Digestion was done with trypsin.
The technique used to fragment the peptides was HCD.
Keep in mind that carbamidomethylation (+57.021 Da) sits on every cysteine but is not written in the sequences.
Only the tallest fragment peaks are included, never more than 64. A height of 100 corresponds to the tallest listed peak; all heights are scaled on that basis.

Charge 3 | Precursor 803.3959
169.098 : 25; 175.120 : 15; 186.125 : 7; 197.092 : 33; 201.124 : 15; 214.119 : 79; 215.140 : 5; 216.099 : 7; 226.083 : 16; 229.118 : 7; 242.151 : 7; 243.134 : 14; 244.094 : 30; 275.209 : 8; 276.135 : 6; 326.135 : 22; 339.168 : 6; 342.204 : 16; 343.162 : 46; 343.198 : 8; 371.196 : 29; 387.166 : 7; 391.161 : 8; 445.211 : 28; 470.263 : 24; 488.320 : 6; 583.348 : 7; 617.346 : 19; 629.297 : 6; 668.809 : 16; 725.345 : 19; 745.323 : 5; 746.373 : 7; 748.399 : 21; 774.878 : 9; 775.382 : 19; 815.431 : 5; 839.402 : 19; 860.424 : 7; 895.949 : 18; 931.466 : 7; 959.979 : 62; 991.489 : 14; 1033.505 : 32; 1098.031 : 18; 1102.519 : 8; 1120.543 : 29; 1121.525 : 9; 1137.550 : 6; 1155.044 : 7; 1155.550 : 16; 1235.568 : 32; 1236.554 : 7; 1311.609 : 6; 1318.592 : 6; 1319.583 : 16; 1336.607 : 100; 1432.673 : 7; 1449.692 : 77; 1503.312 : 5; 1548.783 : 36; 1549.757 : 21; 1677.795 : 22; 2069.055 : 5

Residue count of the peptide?
The peptide has 21 residues.

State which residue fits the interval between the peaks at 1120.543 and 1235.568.
A difference of 115.025 is observed; it matches aspartate (D), residue mass 115.027.

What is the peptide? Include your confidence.
  VNEFGALEVITDENEMENVKK [99%]

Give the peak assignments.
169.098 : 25 unknown; 175.120 : 15 unknown; 186.125 : 7 a2; 197.092 : 33 b2-17; 201.124 : 15 int(EV-28); 214.119 : 79 b2; 215.140 : 5 int(IT); 216.099 : 7 int(NE-28); 226.083 : 16 int(NE-18); 229.118 : 7 int(EV); 242.151 : 7 int(GAL); 243.134 : 14 int(LE); 244.094 : 30 int(NE); 275.209 : 8 y2; 276.135 : 6 int(FGA); 326.135 : 22 b3-17; 339.168 : 6 unknown; 342.204 : 16 int(LEV); 343.162 : 46 b3; 343.198 : 8 unknown; 371.196 : 29 int(GALE); 387.166 : 7 unknown; 391.161 : 8 int(NEF); 445.211 : 28 unknown; 470.263 : 24 unknown; 488.320 : 6 y4; 583.348 : 7 unknown; 617.346 : 19 unknown; 629.297 : 6 unknown; 668.809 : 16 y11^2+; 725.345 : 19 y12^2+; 745.323 : 5 unknown; 746.373 : 7 unknown; 748.399 : 21 y6; 774.878 : 9 y13^2+; 775.382 : 19 unknown; 815.431 : 5 unknown; 839.402 : 19 y14^2+; 860.424 : 7 b8; 895.949 : 18 y15^2+; 931.466 : 7 y16^2+; 959.979 : 62 y17^2+; 991.489 : 14 y8; 1033.505 : 32 y18^2+; 1098.031 : 18 y19^2+; 1102.519 : 8 y9-18; 1120.543 : 29 y9; 1121.525 : 9 unknown; 1137.550 : 6 unknown; 1155.044 : 7 y20^2+; 1155.550 : 16 y20^2+ M+1; 1235.568 : 32 y10; 1236.554 : 7 unknown; 1311.609 : 6 unknown; 1318.592 : 6 y11-18; 1319.583 : 16 y11-17; 1336.607 : 100 y11; 1432.673 : 7 y12-17; 1449.692 : 77 y12; 1503.312 : 5 unknown; 1548.783 : 36 y13; 1549.757 : 21 unknown; 1677.795 : 22 y14; 2069.055 : 5 unknown

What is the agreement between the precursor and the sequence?
With a calculated m/z of 803.3932, the error comes to +3.4 ppm.

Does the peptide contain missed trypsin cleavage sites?
Number missed: 1, directly after K20.

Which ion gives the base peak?
The peak at m/z 1336.607 belongs to y11, i.e. the last 11 residues (TDENEMENVKK), charge 1+.

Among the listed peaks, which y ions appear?
y2, y4, y6, y8, y9, y10, y11, y12, y13, y14, y15, y16, y17, y18, y19 and y20.